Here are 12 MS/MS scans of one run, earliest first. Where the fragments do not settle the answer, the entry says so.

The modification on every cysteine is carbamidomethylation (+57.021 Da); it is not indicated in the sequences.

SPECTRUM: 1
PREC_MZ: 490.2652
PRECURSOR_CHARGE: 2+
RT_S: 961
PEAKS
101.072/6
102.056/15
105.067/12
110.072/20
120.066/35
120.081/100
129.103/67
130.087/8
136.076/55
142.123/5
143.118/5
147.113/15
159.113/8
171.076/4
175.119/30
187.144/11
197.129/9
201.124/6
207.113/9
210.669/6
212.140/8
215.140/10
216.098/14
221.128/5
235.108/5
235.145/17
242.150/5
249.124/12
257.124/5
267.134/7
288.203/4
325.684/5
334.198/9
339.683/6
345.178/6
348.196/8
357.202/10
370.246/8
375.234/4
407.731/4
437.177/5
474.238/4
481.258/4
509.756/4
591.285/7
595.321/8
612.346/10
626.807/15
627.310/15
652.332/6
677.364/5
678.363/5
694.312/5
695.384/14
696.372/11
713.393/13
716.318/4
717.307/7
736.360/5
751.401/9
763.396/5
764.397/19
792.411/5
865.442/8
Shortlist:
- KIQQNTFT [95%]
Formula: C43H70N12O14; Neutral mass: 978.516 Da
Fragment matches:
120.08,immonium F
120.07,y1
102.06,y1-18
695.38,b6-18
713.39,b6
249.12,y2-18
696.37,b6-17
357.20,b6^2
612.35,b5
348.20,b6-18^2
595.32,b5-17
370.25,b3
267.13,y2
101.07,immonium Q
481.26,prec-18^2

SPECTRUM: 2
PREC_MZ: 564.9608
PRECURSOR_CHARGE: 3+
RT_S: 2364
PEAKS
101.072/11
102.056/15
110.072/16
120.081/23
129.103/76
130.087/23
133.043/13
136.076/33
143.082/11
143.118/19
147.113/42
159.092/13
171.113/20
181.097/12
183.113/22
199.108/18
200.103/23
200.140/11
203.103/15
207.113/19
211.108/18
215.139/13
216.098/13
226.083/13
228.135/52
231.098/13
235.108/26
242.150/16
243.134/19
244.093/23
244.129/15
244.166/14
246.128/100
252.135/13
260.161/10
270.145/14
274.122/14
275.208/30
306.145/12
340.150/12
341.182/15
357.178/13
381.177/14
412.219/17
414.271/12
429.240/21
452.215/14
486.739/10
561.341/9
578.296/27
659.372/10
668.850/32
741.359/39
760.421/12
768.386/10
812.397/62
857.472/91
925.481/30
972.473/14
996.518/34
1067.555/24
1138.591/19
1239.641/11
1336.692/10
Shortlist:
- INEPTAAAIAYGMDKK [99%]
Formula: C74H121N19O24S; Neutral mass: 1691.861 Da
Fragment matches:
129.10,y1-18
812.40,y7
228.14,b2
147.11,y1
741.36,y6
996.52,y9
136.08,immonium Y
668.85,y13^2
925.48,y8
275.21,y2
578.30,y5
1067.56,y10
130.09,y1-17
1138.59,y11
211.11,b2-17
412.22,internal PTAAA
341.18,internal PTAA
244.13,internal TAA
102.06,immonium E
270.15,internal PTA
357.18,b3
252.14,y4-18^2
340.15,b3-17
1239.64,y12
200.14,a2
768.39,b8
1336.69,y13

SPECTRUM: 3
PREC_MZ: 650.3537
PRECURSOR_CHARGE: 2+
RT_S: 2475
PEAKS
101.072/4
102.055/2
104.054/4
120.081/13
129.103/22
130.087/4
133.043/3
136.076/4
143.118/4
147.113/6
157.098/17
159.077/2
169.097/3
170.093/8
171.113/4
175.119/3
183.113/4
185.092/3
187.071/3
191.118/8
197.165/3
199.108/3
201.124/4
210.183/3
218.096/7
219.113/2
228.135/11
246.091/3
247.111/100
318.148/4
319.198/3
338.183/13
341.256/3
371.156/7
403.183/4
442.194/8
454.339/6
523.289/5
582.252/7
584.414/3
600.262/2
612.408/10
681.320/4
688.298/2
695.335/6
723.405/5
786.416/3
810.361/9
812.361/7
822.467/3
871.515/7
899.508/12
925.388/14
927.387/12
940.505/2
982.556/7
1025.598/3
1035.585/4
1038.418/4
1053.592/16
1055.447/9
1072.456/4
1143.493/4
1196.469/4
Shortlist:
- KVIISAPSADAPM [80%]
Neutral mass: 1298.693 Da
Fragment matches:
247.11,y2
1053.59,b11
612.41,b6
442.19,internal PSADA
371.16,internal PSAD
982.56,b10
454.34,b4
318.15,y3
104.05,immonium M
1035.59,b11-18
1025.60,a11
341.26,b3
584.41,a6
688.30,y7

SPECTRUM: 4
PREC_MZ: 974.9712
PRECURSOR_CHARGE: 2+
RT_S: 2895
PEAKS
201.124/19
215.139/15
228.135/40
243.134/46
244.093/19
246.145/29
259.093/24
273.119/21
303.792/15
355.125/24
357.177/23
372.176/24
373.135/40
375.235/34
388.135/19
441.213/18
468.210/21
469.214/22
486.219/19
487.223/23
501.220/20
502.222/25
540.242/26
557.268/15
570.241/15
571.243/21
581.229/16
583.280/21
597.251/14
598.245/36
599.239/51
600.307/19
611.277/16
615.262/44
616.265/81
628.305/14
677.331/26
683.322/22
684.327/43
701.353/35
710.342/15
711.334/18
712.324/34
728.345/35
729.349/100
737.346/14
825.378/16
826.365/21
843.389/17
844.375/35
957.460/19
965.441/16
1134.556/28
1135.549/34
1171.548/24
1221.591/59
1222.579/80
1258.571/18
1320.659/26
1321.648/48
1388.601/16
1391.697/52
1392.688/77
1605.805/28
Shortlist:
- ASNAGGVAVSGLEMSQN(+0.98)SLR [70%]
- ASNAGGVAVSGLEMSQ(+0.98)NSLR [10%]
Neutral mass: 1947.928 Da
Fragment matches for the first candidate:
1222.58,y11
1392.69,y13
1321.65,y12
228.14,internal GVA
375.24,y3
1135.55,y10
1605.81,y16
540.24,b7-17
273.12,b3
600.31,y5-18
611.28,b8-17
965.44,y8
710.34,b9-17
557.27,b7
628.31,b8

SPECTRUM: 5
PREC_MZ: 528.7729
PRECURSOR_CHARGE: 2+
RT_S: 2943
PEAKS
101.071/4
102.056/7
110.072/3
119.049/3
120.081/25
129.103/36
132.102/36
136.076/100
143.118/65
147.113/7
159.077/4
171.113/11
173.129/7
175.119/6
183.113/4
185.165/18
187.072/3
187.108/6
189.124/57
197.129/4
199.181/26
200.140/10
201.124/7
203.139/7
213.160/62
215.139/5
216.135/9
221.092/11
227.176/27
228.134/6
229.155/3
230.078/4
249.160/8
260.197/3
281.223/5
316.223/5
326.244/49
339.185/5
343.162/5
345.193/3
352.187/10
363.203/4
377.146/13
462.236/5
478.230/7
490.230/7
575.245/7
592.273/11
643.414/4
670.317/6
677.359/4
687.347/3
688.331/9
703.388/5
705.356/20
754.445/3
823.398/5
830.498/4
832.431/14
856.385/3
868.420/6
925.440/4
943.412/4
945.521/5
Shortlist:
- SKFDNLYGI [99%]
Formula: C49H73N11O15; Neutral mass: 1055.531 Da
Fragment matches:
136.08,immonium Y
189.12,y2
132.10,y1
120.08,immonium F
705.36,b6
377.15,internal FDN
592.27,b5
171.11,y2-18
352.19,y3
688.33,b6-17
216.14,b2
490.23,internal FDNL
478.23,b4
575.25,b5-17
868.42,b7
823.40,y7-18
343.16,internal DNL
363.20,b3
677.36,a6
925.44,b8
687.35,b6-18
345.19,b3-18

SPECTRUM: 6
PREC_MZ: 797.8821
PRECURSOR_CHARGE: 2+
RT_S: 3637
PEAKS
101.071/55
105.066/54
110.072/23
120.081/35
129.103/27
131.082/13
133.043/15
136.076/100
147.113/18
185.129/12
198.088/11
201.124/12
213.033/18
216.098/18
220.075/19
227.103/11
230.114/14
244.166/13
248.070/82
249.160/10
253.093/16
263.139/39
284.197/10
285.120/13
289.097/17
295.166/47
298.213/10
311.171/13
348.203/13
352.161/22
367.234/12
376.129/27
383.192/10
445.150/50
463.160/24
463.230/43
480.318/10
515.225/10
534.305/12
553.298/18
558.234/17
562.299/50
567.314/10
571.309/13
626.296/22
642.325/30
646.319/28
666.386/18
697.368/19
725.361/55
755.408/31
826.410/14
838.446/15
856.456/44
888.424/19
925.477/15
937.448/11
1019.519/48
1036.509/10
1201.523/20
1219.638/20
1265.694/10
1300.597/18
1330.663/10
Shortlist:
- SCQSIYPLHDVYI [99%]
Formula: C72H107N17O22S; Neutral mass: 1593.750 Da
Fragment matches:
136.08,immonium Y
248.07,b2
725.36,internal PLHDVY
101.07,immonium Q
445.15,b4-18
562.30,internal PLHDV
1019.52,y8
295.17,y2
856.46,y7
463.23,internal PLHD
646.32,y5
376.13,b3
463.16,b4
110.07,immonium H
352.16,internal HDV
1219.64,y10
1201.52,b10
220.08,a2
1300.60,b11
558.23,b5-18
133.04,immonium C(cam)
838.45,y7-18
348.20,internal PLH
1330.66,y11-17
515.23,internal HDVY

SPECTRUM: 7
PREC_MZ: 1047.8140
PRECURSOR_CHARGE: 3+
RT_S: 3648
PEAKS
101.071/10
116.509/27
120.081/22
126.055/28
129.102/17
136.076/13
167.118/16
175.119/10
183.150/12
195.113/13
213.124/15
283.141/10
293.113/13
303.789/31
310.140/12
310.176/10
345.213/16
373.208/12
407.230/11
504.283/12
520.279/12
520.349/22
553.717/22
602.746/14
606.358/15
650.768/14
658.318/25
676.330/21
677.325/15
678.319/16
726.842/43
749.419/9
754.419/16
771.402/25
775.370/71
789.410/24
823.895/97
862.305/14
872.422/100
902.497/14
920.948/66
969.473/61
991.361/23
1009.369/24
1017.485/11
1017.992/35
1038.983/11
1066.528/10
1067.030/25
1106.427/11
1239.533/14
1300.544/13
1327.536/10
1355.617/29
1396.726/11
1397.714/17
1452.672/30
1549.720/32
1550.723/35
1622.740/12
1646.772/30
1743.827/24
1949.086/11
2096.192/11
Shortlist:
- ATQSDDEDFPPPPPPPPPEMEDLSLHER at M+1 [90%]
Formula: C137H202N34O49S; Neutral mass: 3140.420 Da (M+1 peak)
Fragment matches:
872.42,y15^2
823.90,y14^2
775.37,y13^2
920.95,y16^2
969.47,y17^2
726.84,y12^2
1550.72,y13+i
1017.99,y18^2
1549.72,y13
1452.67,y12
1646.77,y14
1355.62,y11
1067.03,y19^2+i
1743.83,y15
1009.37,b9
991.36,b9-18
120.08,immonium F
754.42,y6
167.12,internal PP-28
678.32,y11^2
862.31,b8
1300.54,b12
195.11,internal PP
1106.43,b10
1066.53,y19^2
283.14,b3-18
101.07,immonium Q
175.12,y1

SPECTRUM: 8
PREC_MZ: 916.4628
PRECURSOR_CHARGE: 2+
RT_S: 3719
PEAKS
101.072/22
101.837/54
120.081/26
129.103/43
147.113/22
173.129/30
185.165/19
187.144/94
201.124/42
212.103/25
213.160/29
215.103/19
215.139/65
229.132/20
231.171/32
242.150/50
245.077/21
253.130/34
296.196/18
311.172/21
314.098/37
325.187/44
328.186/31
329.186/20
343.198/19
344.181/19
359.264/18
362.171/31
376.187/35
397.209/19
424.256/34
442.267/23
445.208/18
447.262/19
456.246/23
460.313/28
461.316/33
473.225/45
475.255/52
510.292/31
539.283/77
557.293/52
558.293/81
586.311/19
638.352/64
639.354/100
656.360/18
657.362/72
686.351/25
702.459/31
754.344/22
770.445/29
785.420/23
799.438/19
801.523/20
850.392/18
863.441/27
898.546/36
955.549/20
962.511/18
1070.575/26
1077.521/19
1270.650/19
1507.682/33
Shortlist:
- TLEEIQKLDAEDESLV [95%]
Formula: C78H130N18O32; Neutral mass: 1830.911 Da
Fragment matches:
187.14,a2
215.14,b2
473.23,b4
231.17,y2
213.16,y2-18
1070.58,b9
101.07,immonium Q
955.55,b8
586.31,b5
344.18,b3
1270.65,b11

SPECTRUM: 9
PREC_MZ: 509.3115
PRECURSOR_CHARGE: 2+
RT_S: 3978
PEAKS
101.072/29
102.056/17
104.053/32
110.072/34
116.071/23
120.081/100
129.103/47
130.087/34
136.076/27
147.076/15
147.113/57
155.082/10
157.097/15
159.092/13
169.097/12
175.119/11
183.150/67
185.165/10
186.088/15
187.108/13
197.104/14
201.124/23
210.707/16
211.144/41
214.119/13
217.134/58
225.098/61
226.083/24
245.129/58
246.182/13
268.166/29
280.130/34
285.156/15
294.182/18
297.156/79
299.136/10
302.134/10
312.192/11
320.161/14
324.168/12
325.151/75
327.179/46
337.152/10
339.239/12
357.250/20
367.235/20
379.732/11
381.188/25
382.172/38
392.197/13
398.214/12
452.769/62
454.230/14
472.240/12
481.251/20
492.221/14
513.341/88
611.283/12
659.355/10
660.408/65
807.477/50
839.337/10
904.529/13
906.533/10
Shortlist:
- LPFFPGLVK [99%]
Formula: C53H80N10O10; Neutral mass: 1016.608 Da
Fragment matches:
120.08,immonium F
513.34,y5
183.15,a2
660.41,y6
452.77,y8^2
147.11,y1
807.48,y7
129.10,y1-18
211.14,b2
130.09,y1-17
268.17,internal PGL
367.24,internal PGLV
392.20,internal PFF
246.18,y2
904.53,y8
659.36,b6

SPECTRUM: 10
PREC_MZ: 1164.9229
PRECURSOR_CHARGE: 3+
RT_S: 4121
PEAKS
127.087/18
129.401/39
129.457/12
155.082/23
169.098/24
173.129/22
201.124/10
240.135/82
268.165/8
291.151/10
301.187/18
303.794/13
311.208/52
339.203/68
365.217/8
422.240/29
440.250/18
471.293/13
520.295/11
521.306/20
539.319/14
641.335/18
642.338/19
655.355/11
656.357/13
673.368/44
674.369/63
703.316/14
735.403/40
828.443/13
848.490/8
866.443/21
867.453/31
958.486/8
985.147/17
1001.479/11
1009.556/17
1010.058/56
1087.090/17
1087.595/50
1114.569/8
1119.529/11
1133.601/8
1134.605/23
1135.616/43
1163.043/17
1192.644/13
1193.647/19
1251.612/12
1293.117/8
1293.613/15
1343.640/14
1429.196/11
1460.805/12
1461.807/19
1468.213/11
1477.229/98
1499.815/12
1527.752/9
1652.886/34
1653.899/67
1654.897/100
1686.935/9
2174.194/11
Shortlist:
- GPPGPPGLPGPPGLPGLPGSPAGAPGRDGPMGPSGAPGN(+0.98)K at M+2 [40%]
- GPPGPPGLPGPPGLPGLPGSPAGAPGRDGPMGPSGAPGNK at M+3 [5%]
Neutral mass: 3491.747 Da (M+2 peak)
Fragment matches for the first candidate:
674.37,b8+i
673.37,b8
155.08,b2
127.09,a2
656.36,b8-18+i
655.36,b8-18
291.15,b4-18

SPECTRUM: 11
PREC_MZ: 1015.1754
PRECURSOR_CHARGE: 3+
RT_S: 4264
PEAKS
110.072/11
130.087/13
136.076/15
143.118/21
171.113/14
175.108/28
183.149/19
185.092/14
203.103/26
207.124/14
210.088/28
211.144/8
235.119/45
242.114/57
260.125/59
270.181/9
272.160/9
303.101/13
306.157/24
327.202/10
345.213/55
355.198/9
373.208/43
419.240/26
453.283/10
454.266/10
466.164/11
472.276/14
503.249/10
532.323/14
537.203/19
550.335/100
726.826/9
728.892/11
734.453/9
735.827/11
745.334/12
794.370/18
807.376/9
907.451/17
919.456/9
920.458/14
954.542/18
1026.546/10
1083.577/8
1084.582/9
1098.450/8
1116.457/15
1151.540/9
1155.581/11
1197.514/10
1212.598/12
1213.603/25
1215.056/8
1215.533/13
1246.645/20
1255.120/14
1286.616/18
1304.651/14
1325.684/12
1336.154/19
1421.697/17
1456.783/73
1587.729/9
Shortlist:
- TTGIVM(+15.99)DSGDGVTHTVPIYEGYALPHAIL [85%]
Formula: C136H211N33O44S; Neutral mass: 3042.504 Da
Fragment matches:
550.34,y5
1456.78,y13
260.13,b3
242.11,b3-18
345.21,a4
235.12,internal PH
373.21,b4
175.11,a2
419.24,internal ALPH
203.10,b2
306.16,internal PHA
143.12,internal GI-28
1246.65,y11
183.15,internal PI-28
1336.15,y25^2
1286.62,y24^2
954.54,y9
794.37,b16^2
136.08,immonium Y
171.11,internal GI
472.28,b5
207.12,internal PH-28
185.09,b2-18
735.83,b15-18^2
728.89,y13^2
110.07,immonium H
1155.58,y22^2
453.28,y4
503.25,internal PIYE
454.27,b5-18
272.16,internal TGI
1587.73,b16
734.45,y7
1084.58,y10+i
270.18,internal GIV
355.20,b4-18
1083.58,y10
211.14,internal PI

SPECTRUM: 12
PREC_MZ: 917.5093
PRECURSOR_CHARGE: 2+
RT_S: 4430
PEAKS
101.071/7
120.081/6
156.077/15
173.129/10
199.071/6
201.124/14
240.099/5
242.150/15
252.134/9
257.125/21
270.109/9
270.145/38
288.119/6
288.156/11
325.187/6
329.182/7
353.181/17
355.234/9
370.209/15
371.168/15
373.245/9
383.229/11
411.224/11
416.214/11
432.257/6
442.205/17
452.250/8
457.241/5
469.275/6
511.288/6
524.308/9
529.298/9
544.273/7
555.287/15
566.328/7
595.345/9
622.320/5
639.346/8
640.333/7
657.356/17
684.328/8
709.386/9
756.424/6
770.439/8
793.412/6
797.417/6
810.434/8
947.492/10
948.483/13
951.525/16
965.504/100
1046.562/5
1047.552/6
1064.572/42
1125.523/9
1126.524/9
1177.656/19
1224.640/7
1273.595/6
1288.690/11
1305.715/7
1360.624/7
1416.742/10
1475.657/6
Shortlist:
- ISSIQQIVPALELANTH [99%]
Formula: C81H136N22O26; Neutral mass: 1833.004 Da
Fragment matches:
965.50,y9
1064.57,y10
270.15,b3-18
257.13,y2
1177.66,y11
657.36,b6
442.21,y4
371.17,y3
370.21,internal IQQ
156.08,y1
242.15,internal IQ
555.29,y5
201.12,b2
948.48,y9-17
416.21,internal SSIQ
1288.69,y12-17
288.16,b3
383.23,b4-18
411.22,internal PALE
173.13,a2
947.49,y9-18
1416.74,y13-17
529.30,b5
595.35,internal PALELA
524.31,internal PALEL
770.44,b7
684.33,y6
639.35,b6-18
640.33,b6-17
101.07,immonium Q
329.18,internal SIQ
1305.72,y12
469.28,internal QQIV
1047.55,y10-17
797.42,y7
511.29,b5-18
1046.56,y10-18
457.24,internal SIQQ

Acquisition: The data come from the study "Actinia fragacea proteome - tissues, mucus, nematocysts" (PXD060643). The sample analysed here came from Actinia fragacea. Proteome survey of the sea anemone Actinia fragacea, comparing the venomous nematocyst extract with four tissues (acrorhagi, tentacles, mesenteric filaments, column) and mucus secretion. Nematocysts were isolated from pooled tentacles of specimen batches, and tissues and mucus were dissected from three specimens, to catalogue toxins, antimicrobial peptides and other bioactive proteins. Conditions of this sample: extract: SDT buffer protein extract, trypsin digest. The peptides result from digestion with trypsin. Fragmentation: HCD; instrument: Q Exactive HF.